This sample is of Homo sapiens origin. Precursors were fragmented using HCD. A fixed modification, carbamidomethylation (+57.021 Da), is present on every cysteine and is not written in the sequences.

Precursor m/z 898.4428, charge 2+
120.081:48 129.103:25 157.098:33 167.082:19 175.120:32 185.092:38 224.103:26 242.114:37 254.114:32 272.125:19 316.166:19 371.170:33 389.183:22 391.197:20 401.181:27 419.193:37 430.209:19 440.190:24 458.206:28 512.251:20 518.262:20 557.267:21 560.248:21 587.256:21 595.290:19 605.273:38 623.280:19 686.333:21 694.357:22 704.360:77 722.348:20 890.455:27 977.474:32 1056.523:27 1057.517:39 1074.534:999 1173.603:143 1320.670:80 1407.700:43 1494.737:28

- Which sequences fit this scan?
  FGPSSFVPSWGATATGAR [99%]

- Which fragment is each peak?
  1074.534: y11, 1173.603: y12, 1320.670: y13, 704.360: y8, 120.081: imm. F, 1407.700: y14, 1057.517: y11-NH3, 185.092: int(PS), 605.273: b6-H2O, 419.193: int(PSSF), 242.114: int(GPS), 371.170: b4-H2O, 157.098: int(PS-CO), 977.474: y10, 254.114: int(PSS-H2O), 175.120: y1, 458.206: b5-H2O, 1494.737: y15, 1056.523: y11-H2O, 890.455: y9, 224.103: int(GPS-H2O), 389.183: b4, 694.357: a7, 518.262: int(PSSFV), 722.348: b7, 623.280: b6, 167.082: int(PS-H2O), 272.125: int(PSS), 595.290: a6